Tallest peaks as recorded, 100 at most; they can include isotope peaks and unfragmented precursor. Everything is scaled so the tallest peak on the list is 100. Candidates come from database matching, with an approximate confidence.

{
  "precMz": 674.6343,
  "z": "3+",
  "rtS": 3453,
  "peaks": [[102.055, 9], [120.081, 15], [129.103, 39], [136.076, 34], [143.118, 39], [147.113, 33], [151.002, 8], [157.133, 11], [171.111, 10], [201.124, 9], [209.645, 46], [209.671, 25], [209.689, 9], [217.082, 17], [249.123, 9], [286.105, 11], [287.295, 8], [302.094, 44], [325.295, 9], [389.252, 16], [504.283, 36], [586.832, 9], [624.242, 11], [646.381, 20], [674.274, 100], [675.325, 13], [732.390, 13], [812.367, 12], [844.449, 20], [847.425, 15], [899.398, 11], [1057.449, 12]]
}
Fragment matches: 389.252 (y3), 504.283 (y4), 732.390 (y6), 847.425 (y7), 171.111 (b2), 812.367 (b8), 899.398 (b9), 143.118 (a2), 102.055 (immonium E)
Candidate sequences:
#1 AVGSHC(+57.02)SLSEM(+15.99)DDLDLTR (very likely)
Mods: carbamidomethylation on C6 and oxidation on M11; Molecular formula: C80H132N24O33S2; Monoisotopic mass: 2020.8830 Da; Mass error: -1.0 ppm; Explained intensity: 24%; Protein: Alkaline/neutral invertase CINV1 (CINV1, Q9LQF2); Species: Arabidopsis thaliana; Residues the ladder does not order: A1-V2, G3-L8, E10-M11, D13-L14, L16-R18

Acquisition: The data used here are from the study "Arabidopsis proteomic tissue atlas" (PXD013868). Sample: Arabidopsis thaliana. The peptides come from proteins digested with trypsin. The instrument was Q Exactive HF, and the fragmentation method was HCD.